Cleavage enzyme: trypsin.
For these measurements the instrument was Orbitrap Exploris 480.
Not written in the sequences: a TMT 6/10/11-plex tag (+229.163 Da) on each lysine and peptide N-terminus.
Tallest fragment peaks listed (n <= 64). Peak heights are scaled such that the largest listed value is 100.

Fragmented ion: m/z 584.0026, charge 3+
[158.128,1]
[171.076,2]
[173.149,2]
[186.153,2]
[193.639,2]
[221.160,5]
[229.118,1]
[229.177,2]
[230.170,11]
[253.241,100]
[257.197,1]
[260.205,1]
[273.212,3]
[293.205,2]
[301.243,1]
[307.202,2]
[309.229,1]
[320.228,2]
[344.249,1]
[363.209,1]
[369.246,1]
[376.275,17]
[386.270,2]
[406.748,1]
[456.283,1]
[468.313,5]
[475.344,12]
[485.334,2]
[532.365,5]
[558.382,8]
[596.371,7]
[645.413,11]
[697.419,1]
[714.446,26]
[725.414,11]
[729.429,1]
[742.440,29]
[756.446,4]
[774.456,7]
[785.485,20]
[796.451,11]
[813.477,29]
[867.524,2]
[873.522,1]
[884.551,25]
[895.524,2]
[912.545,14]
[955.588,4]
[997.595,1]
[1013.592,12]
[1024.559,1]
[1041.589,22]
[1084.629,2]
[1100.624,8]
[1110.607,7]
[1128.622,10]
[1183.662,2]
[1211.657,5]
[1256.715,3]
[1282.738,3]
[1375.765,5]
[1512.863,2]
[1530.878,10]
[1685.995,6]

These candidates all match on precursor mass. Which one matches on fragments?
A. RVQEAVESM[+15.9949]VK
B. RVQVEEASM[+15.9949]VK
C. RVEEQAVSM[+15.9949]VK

Choice A (RVQEAVESM[+15.9949]VK).

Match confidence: confident
What each peak is:
- 193.639: b1++
- 230.170: cleaved tag
- 307.202: b3++
- 363.209: b4-NH3++
- 376.275: y1
- 386.270: b1
- 468.313: b2-NH3
- 475.344: y2
- 485.334: b2
- 558.382: y3-CH4SO
- 596.371: b3-NH3
- 645.413: y4-CH4SO
- 714.446: a4
- 725.414: b4-NH3
- 742.440: b4
- 774.456: y5-CH4SO
- 785.485: a5
- 796.451: b5-NH3
- 813.477: b5
- 873.522: y6-CH4SO
- 884.551: a6
- 895.524: b6-NH3
- 912.545: b6
- 1013.592: a7
- 1024.559: b7-NH3
- 1041.589: b7
- 1100.624: a8
- 1110.607: b8-H2O
- 1128.622: b8
- 1211.657: b9-CH4SO